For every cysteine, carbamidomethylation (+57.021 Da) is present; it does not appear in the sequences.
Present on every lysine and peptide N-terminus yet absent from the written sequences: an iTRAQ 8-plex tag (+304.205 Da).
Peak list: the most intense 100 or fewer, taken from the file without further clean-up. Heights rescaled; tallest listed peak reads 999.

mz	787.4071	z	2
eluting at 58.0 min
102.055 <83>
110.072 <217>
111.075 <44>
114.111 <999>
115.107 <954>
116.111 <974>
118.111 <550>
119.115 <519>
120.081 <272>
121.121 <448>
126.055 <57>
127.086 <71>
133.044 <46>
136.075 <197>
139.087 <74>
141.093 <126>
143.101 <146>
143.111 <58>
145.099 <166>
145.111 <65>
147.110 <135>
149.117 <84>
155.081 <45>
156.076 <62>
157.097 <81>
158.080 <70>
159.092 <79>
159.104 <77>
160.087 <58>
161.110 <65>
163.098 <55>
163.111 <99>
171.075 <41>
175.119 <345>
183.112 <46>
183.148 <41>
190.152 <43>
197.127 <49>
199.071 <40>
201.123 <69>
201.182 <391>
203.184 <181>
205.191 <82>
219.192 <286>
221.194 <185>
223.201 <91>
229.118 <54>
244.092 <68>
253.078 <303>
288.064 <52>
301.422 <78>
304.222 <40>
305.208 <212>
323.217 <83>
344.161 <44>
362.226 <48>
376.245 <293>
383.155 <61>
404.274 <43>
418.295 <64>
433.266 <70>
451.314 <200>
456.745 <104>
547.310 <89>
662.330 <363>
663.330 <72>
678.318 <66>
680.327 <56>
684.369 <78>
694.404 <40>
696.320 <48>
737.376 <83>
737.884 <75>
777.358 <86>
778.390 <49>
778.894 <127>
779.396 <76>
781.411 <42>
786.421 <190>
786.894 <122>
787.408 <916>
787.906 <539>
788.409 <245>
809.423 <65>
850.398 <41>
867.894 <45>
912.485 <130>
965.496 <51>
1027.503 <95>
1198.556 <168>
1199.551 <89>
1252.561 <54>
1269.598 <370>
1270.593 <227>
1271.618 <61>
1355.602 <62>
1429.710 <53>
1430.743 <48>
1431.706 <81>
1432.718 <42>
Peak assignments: 102.06 [immonium E]; 110.07 [immonium H]; 111.08 [immonium H+i]; 114.11 [reporter ion]; 115.11 [reporter ion]; 116.11 [reporter ion]; 118.11 [reporter ion]; 119.12 [reporter ion]; 121.12 [reporter ion]; 175.12 [y(1)]; 376.25 [b(1)]; 433.27 [b(2)]; 456.75 [b(6)^2]; 547.31 [b(3)]; 662.33 [y(5)]; 663.33 [y(5)+i]; 684.37 [b(4)]; 777.36 [y(6)]; 778.39 [p-18^2]; 778.89 [p-17^2]; 779.40 [p-17^2+i]; 787.41 [p^2]; 787.91 [p^2+i]; 788.41 [p^2+2i]; 912.49 [b(6)]; 1027.50 [y(8)]; 1198.56 [y(10)]; 1199.55 [y(10)+i]
Best candidate: AGNHIDIMNER (confidence 98%)
Precursor mass error: +0.7 ppm

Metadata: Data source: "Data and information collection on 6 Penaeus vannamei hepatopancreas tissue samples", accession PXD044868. Species sampled: Penaeus vannamei. The enzyme used for digestion was trypsin. MS/MS acquired on Q Exactive HF.